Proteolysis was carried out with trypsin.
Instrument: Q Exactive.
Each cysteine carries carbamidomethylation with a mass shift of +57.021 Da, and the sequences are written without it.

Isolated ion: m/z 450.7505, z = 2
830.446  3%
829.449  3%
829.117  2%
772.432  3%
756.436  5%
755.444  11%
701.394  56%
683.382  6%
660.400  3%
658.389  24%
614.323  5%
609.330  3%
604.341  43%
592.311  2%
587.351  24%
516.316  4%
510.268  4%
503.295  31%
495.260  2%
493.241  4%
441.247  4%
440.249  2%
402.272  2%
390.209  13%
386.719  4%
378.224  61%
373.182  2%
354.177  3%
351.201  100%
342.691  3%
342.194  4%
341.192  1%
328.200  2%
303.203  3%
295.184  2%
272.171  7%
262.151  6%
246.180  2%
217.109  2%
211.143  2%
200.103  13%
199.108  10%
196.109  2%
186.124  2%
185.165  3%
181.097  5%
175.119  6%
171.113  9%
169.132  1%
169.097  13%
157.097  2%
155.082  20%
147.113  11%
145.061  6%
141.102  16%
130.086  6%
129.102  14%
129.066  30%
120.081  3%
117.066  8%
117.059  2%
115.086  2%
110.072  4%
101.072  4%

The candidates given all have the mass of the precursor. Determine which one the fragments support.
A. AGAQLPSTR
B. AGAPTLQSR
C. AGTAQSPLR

Answer B: AGAPTLQSR.

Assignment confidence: high
Interpreted peaks:
y6^2+ 351.201
y6 701.394
y5 604.341
y4 503.295
b2 129.066
internal-AP-CO 141.102
b3 200.103
internal-AP 169.097
y3 390.209
internal-PT 199.108
internal-PT-CO 171.113
y2 262.151
y6-H2O 683.382
y1 175.119
internal-PT-H2O 181.097
y6-H2O^2+ 342.194
a2 101.072
y7^2+ 386.719
y7 772.432
y6-NH3^2+ 342.691
y8 829.449
y3-NH3 373.182
internal-PTLQ 440.249